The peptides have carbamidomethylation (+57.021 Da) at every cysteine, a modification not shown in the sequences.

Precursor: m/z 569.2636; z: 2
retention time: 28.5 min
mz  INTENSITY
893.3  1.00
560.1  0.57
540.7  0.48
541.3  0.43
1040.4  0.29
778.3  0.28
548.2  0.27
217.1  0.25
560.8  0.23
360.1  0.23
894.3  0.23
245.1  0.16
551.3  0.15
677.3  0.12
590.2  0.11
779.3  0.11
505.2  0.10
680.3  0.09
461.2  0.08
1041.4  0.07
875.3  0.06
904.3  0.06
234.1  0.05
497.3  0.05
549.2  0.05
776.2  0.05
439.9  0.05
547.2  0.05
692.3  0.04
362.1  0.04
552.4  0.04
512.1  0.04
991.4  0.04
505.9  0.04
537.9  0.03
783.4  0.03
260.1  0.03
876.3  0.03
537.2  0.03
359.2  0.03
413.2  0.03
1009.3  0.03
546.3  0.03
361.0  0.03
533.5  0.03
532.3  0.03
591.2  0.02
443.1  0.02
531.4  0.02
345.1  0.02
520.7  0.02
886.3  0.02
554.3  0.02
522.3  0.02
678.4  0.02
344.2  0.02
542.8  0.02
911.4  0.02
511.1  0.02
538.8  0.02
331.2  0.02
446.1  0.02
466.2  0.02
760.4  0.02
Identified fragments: 234.1 is y(2) +SK, 362.1 is y(3) +Q, 548.2 is y(4) +W, 677.3 is y(5) +E, 778.3 is y(6) +T, 893.3 is y(7) +D, 1040.4 is y(8) +F, 520.7 is y(8)++, 245.1 is b(2) +PF, 360.1 is b(3) +D, 461.2 is b(4) +T, 590.2 is b(5) +E, 776.2 is b(6) +W, 904.3 is b(7) +Q, 991.4 is b(8) +S, 344.2 is y(3)-H2O, 345.1 is y(3)-NH3, 760.4 is y(6)-H2O, 875.3 is y(7)-H2O, 443.1 is b(4)-H2O, 886.3 is b(7)-H2O, 217.1 is a(2) or y(2)-NH3, 560.1 is precursor-H2O++, 361.0 is b(3) M+1, 549.2 is y(4) M+1, 591.2 is b(5) M+1, 678.4 is y(5) M+1, 779.3 is y(6) M+1, 894.3 is y(7) M+1, 1041.4 is y(8) M+1
First choice: PFDTEWQSK (high, 99%)
Molecular formula: C52H72N12O17
Monoisotopic mass: 1136.5138 Da
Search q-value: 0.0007
Peptide ends: one end was not made by the enzyme

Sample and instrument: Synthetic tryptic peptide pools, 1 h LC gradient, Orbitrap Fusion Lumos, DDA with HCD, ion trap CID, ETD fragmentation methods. MS/MS fragmentation: CID. Fragments were measured at unit resolution, so match them within 0.5 m/z. Sample: chemically synthesised peptides.